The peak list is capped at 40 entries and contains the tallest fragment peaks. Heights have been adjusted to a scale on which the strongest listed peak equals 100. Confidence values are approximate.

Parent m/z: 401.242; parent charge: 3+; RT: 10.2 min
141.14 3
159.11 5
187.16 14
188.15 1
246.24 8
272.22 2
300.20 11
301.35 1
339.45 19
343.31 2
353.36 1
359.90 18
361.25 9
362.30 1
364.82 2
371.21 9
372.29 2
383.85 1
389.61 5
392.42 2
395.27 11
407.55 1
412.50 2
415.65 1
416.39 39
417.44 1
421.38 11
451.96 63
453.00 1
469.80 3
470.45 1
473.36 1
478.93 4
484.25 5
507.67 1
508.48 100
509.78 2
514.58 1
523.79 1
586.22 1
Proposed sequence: GELALK[TMT6plex]DAR [almost certain, 99%]
Modifications: a TMT 6/10/11-plex tag on K6 | Formula: C49[13C]4H93N14[15N]O16 | Calculated mass: 1200.7029 Da | Explained intensity: 91% | Bond coverage: 6 of 8 | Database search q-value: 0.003 | Order not shown by the fragments: G1-E2, A8-R9
Identified fragments: 246.24 is y2, 361.25 is y3, 359.90 is y4^2, 416.39 is y5^2, 451.96 is y6^2, 508.48 is y7^2, 339.45 is y7^3, 187.16 is b2, 300.20 is b3, 371.21 is b4, 484.25 is b5, 421.38 is b6^2, 478.93 is b7^2, 412.50 is b6-18^2, 469.80 is b7-18^2, 159.11 is a2, 272.22 is a3, 395.27 is p-18^3, 362.30 is y3 M+1, 372.29 is b4 M+1

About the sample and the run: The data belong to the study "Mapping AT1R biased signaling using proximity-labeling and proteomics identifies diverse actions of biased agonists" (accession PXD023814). Sample origin: Homo sapiens. Recorded for this sample: material: cells (streptavidin-enriched proximity-labeled proteins); genotype: doxycycline-inducible AT1R-APEX overexpression; extract: biotin-streptavidin enrichment; method: TMT multiplexed labeling, Orbitrap. The proteins had been digested by trypsin. Precursors were fragmented using CID. MS2 resolution: low (0.5 m/z tolerance).